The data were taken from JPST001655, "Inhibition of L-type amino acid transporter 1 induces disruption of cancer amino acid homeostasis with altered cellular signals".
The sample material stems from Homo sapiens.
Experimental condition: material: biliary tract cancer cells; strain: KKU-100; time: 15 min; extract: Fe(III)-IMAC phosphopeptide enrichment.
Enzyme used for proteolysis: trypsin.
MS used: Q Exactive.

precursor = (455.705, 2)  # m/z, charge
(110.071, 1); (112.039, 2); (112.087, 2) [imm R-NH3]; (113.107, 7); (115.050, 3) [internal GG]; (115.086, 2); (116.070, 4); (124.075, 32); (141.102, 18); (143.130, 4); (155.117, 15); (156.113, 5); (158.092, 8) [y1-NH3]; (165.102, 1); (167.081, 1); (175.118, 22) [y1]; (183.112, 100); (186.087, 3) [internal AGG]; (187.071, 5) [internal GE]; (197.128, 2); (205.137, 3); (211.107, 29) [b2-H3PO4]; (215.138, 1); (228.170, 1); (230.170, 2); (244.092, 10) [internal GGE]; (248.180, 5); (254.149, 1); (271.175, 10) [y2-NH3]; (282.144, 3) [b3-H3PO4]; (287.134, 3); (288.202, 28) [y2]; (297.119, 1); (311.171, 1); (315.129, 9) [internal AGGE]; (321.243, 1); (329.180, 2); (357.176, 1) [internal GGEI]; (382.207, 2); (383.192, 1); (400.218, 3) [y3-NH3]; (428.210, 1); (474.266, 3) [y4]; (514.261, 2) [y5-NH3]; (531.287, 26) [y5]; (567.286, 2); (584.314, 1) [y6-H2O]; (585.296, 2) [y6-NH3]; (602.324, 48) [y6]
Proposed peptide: (ac)-S(ph)VAGGEIR
Match confidence: secure
Other possibilities: -
Modified residues: acetylation on the N-terminus and phosphorylation on S1
Formula: C34H60N11O16P
Intensity explained: 50%
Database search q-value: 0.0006
From protein: dCTP pyrophosphatase 1 (DCTPP1, Q9H773)
Residues: 2-9
Protein's organism: Homo sapiens
Residues whose order the peaks leave open: S1-V2, G5-E6